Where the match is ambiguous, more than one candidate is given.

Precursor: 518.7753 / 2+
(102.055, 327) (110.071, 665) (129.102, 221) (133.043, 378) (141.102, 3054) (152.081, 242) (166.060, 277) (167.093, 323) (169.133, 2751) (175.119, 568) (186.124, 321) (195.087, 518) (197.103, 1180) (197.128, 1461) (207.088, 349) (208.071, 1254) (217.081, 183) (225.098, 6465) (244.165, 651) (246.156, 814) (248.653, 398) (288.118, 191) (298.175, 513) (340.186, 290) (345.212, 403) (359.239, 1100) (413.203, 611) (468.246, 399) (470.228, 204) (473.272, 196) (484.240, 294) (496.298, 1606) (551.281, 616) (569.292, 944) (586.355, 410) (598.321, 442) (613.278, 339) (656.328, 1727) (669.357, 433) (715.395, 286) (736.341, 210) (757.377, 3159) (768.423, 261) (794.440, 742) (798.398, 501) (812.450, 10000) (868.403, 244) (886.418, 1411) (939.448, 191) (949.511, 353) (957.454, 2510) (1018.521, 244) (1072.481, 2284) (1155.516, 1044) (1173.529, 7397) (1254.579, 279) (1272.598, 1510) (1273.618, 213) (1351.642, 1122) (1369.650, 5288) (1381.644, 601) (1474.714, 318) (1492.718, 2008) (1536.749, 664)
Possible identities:
1) SHPELQTPK | 99%
Modified residues: none | Molecular formula: C45H73N13O15 | Error: +1.1 ppm | Explained intensity: 31% | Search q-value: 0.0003 | Precursor neutral mass: 1035.536 Da
Fragment ions: imm. E at 102.06, imm. H at 110.07, y1-H2O at 129.10, a2 at 197.10, b2-H2O at 207.09, b2 at 225.10, y2 at 244.17, internal PEL at 340.19, y3 at 345.21, internal PELQ at 468.25, y4 at 473.27, internal PELQT at 569.29, y5 at 586.36, y6 at 715.40, y7-H2O at 794.44, y7 at 812.45, y8 at 949.51

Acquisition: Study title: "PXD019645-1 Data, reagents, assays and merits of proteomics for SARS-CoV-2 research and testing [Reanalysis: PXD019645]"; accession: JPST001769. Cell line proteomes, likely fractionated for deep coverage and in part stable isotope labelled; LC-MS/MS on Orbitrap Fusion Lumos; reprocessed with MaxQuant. Peptides were generated by digestion with trypsin. Data were collected on Orbitrap Fusion Lumos.